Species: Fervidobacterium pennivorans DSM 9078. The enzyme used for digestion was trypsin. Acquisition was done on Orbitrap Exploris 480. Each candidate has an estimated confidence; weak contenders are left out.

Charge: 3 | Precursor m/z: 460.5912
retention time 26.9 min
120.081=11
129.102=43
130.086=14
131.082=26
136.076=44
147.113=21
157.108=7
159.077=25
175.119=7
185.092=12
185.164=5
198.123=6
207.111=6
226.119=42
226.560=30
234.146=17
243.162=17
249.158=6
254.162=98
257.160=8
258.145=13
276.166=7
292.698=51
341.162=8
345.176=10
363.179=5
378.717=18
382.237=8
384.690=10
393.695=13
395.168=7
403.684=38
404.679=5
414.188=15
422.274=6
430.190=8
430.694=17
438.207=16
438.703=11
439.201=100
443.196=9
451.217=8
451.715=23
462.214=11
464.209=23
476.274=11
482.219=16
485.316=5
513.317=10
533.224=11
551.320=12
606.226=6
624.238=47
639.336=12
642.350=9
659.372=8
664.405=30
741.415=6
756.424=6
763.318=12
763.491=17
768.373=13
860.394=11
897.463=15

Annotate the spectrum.
129.102 -> y1-H2O, 130.086 -> y1-NH3, 136.076 -> immonium Y, 147.113 -> y1, 234.146 -> y2, 257.160 -> b4++, 345.176 -> y3-H2O, 384.690 -> y6++, 476.274 -> y4, 485.316 -> a4, 513.317 -> b4, 639.336 -> y5, 741.415 -> b6, 768.373 -> y6

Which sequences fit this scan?
RKEVVEYLESK 99%

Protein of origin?
Ribosome-binding factor A (rbfA, H9UA09), residues 64 to 74.

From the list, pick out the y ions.
y1, y2, y4, y5 and y6.

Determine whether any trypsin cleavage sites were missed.
The count is 2, after R1 and K2.

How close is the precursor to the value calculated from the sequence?
From the calculated m/z, 460.5892, an error of +4.4 ppm follows.